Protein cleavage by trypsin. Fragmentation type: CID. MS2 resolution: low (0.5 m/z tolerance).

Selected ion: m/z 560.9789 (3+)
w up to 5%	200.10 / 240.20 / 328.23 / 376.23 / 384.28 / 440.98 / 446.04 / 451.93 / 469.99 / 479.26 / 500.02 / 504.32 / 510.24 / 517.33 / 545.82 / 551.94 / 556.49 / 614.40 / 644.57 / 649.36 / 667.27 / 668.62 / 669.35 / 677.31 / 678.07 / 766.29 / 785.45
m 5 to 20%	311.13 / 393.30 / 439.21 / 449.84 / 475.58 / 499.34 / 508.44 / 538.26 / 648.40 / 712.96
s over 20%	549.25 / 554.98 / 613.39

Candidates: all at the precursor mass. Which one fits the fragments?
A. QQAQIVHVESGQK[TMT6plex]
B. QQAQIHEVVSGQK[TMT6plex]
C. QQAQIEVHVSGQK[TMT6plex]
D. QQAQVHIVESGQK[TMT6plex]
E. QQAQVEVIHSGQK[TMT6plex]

E - QQAQVEVIHSGQK[TMT6plex].

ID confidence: 0.99
Fragment annotation:
precursor-H2O^3	554.98
y9^2	613.39
y11^2	712.96
y5^2	393.30
y7^2	499.34
y6^2	449.84
b5-NH3	538.26
b4-NH3	439.21
y4	648.40
b9-H2O^2	508.44
b3-NH3	311.13
y1	376.23
y10^2	677.31
b10-H2O^2	551.94
b6-NH3	667.27
b3	328.23
y5	785.45
y2	504.32
y4 13C	649.36